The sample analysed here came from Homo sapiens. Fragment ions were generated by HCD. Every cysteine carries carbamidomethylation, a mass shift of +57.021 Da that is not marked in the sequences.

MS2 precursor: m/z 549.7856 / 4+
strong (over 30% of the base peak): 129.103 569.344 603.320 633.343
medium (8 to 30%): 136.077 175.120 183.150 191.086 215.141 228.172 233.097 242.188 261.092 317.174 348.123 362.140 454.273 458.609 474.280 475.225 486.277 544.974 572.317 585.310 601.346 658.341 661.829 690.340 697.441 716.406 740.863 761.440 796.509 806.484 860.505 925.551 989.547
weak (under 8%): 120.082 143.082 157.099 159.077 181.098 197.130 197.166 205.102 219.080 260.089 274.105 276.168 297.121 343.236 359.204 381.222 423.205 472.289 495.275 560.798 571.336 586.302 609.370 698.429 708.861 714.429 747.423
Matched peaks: {"175.120": "y1 +R", "276.168": "y2 +T", "423.205": "y3 +M(+15.99)", "633.343": "y5 +PI", "317.174": "y5²⁺", "761.440": "y6 +K", "381.222": "y6²⁺", "860.505": "y7 +V", "989.547": "y8 +E", "495.275": "y8²⁺", "560.798": "y9²⁺ +M", "661.829": "y11²⁺ +DS", "690.340": "y12²⁺ +G", "740.863": "y13²⁺ +T", "242.188": "b2 +KL", "343.236": "b3 +T", "474.280": "b4 +M", "603.320": "b5 +E", "716.406": "b6 +L", "359.204": "y3-CH4SO", "472.289": "y4-CH4SO", "569.344": "y5-CH4SO", "697.441": "y6-CH4SO", "796.509": "y7-CH4SO", "925.551": "y8-CH4SO", "486.277": "y8-H2O²⁺", "658.341": "y12-CH4SO²⁺", "708.861": "y13-CH4SO²⁺", "585.310": "b5-H2O", "159.077": "int. TG", "191.086": "int. SM-CO", "197.130": "int. LT-H2O", "205.102": "int. TM-CO", "215.141": "int. LT", "219.080": "int. SM", "228.172": "int. VK", "233.097": "int. TM", "260.089": "int. GDS", "261.092": "int. ME", "274.105": "int. TGD", "348.123": "int. SME", "362.140": "int. TME", "475.225": "int. LTME"}
ID: KLTMELTGDSMEVKPIM(+15.99)TR - confident, 99%
Modifications: oxidation on M17; Monoisotopic mass: 2195.1000 Da; Mass error: +6.0 ppm; Matched intensity: 73%; Backbone bonds with an ion: 15 of 18; From protein: Sin3 histone deacetylase corepressor complex component SDS3 (SUDS3, Q9H7L9); Taxon: Homo sapiens; Order not shown by the fragments: K1-L2, D9-S10, P15-I16